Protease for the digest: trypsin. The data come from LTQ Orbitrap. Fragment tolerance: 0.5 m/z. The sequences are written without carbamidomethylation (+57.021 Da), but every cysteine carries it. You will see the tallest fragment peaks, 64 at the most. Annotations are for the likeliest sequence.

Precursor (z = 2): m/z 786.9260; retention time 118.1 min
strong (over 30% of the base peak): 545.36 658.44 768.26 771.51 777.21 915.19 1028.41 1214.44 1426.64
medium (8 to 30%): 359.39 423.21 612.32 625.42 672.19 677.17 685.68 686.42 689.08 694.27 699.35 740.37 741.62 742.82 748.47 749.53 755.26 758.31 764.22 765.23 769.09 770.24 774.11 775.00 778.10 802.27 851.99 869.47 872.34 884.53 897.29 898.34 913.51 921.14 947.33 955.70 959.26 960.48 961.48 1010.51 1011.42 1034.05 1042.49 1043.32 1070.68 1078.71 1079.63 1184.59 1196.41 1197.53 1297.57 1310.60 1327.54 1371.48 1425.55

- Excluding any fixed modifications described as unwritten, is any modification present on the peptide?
  The answer is no.

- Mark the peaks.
  * 359.39 = y3
* 545.36 = y4
* 658.44 = y5
* 771.51 = y6
* 884.53 = y7
* 955.70 = y8
* 1070.68 = y9
* 1184.59 = y10
* 1297.57 = y11
* 689.08 = b6
* 802.27 = b7
* 915.19 = b8
* 1028.41 = b9
* 1214.44 = b10
* 1327.54 = b11
* 1426.64 = b12
* 672.19 = b6-NH3
* 897.29 = b8-H2O
* 898.34 = b8-NH3
* 1010.51 = b9-H2O
* 1196.41 = b10-H2O
* 1197.53 = b10-NH3
* 1310.60 = b11-NH3

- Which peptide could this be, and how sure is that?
  * DCLNDALLLWIVK (0.99)

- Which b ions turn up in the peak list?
  b6, b7, b8, b9, b10, b11 and b12.

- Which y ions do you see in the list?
  y3, y4, y5, y6, y7, y8, y9, y10 and y11.

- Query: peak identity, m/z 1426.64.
  The peak at m/z 1426.64 comes from b12, that is, the first 12 residues (DCLNDALLLWIV), charge 1+.